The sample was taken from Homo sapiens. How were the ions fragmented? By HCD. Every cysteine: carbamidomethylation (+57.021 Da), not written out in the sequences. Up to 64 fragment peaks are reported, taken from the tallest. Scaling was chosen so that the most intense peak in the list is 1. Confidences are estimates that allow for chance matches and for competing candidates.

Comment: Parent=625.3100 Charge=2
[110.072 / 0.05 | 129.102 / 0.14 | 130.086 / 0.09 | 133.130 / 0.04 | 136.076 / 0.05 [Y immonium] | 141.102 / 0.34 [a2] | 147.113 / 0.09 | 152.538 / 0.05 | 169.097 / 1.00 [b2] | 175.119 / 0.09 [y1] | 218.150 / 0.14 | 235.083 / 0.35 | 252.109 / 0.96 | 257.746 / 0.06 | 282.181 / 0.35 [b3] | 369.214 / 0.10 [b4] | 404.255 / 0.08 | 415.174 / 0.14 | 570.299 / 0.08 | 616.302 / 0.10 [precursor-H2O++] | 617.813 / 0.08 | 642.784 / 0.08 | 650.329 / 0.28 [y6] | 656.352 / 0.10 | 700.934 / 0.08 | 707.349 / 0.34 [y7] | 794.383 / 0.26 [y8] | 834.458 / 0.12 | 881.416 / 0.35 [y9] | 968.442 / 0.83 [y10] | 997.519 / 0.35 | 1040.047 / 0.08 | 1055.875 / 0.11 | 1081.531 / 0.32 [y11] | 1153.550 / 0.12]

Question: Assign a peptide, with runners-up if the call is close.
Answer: PAISSSGPAGSYR [very strong]

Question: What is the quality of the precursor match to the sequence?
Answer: Calc. m/z 625.3122, error -3.5 ppm.